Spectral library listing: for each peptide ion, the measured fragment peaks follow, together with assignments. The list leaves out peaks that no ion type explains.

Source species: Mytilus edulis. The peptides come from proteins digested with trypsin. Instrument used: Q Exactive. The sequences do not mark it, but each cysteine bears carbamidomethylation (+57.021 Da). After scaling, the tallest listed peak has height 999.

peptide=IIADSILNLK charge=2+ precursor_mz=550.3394
84.081 93 imm(K-NH3)
86.097 999 imm(L/I)
87.056 13 imm(N)
129.102 110 y1-H2O+
130.086 50 y1-NH3+
147.113 89 y1+
173.128 78 internal SI-CO
183.113 25 internal SI-H2O
199.180 349 a2+
201.122 60 internal SI
227.175 82 b2+
228.134 26 internal LN
260.196 30 y2+
274.102 24 internal ADS
357.212 27 y3-NH3+
374.239 71 y3+
387.189 32 internal IADS
487.324 58 y4+
687.441 53 y6+
802.460 30 y7+
873.502 214 y8+
986.593 25 y9+
Estimated probability: 0.99

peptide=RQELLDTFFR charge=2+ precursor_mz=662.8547
101.071 173 imm(Q)
112.087 115 imm(R-NH3)
120.080 999 imm(F)
157.108 222 y1-H2O+
158.092 124 y1-NH3+
175.118 493 y1+
240.097 142 internal QE-H2O
258.107 52 internal QE
305.160 207 y2-NH3+
414.209 114 b3+
570.301 741 y4+
640.372 93 b5+
653.845 53 p-H2O++
654.339 690 p-NH3++
685.329 87 y5+
737.394 298 b6-H2O+
738.372 183 b6-NH3+
755.402 665 b6+
839.435 47 b7-NH3+
856.448 177 b7+
911.503 151 y7+
1003.523 161 b8+
1040.533 97 y8+
1122.592 162 a9+
1150.579 119 b9+
1168.604 223 y9+
Estimated probability: 0.99